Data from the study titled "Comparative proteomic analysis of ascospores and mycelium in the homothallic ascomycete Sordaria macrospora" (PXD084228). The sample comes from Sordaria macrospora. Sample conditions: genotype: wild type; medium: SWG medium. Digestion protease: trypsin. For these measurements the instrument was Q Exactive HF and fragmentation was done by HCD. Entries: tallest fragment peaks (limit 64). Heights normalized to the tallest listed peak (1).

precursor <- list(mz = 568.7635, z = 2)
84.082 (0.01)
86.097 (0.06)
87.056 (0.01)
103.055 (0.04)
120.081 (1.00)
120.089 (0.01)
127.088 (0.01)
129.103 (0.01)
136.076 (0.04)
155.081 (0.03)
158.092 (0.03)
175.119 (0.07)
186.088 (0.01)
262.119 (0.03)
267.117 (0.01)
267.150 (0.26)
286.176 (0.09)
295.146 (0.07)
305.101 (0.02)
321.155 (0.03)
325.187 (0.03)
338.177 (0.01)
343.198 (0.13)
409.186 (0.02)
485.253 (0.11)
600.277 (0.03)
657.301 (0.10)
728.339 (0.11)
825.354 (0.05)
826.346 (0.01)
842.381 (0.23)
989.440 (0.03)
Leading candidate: FFNAGDFYR
Estimated confidence: 99%
Other possibilities: none
Calculated mass: 1135.5087 Da
Precursor error: +3.3 ppm
Cleavages seen: 8 of 8
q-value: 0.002
Specificity: one end was not made by the enzyme
Explained peaks:
  175.12 y1 +R
  338.18 y2 +Y
  485.25 y3 +F
  600.28 y4 +D
  657.30 y5 +G
  728.34 y6 +A
  842.38 y7 +N
  989.44 y8 +F
  295.15 b2 +FF
  409.19 b3 +N
  158.09 y1-NH3
  321.16 y2-NH3
  825.35 y7-NH3
  267.15 a2
  186.09 internal NA
  262.12 internal FN
  87.06 imm. N
  120.08 imm. F
  136.08 imm. Y